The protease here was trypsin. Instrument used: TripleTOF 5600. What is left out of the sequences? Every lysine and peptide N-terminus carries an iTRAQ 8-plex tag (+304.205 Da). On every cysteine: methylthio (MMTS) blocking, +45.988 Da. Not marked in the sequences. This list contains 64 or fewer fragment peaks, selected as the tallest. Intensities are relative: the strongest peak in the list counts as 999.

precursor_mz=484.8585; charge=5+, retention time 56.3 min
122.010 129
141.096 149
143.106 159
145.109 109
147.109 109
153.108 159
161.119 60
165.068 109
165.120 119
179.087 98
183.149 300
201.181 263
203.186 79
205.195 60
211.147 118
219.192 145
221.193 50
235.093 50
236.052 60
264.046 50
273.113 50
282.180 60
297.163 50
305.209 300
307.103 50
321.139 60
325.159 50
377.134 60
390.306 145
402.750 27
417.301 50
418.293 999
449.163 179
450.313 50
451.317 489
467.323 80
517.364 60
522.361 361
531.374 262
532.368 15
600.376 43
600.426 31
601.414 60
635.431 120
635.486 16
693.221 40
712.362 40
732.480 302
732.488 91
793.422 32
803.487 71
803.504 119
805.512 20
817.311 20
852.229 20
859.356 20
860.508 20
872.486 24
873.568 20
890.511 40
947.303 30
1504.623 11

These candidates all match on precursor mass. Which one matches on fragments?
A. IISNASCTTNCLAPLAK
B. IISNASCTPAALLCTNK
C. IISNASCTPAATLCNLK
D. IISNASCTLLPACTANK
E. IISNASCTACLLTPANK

A fits best. Count of matched b and y ions: 8 for A, 5 for B, 5 for C, 5 for D and 5 for E.

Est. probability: 99%
Identified fragments: y1 451.317 | y2 522.361 | y3 635.431 | y4 732.488 | b1 418.293 | b2 531.374 | b5 803.487 | b6 890.511 | b11 1504.623 | a1 390.306 | LAP internal 282.180 | intact tag 305.209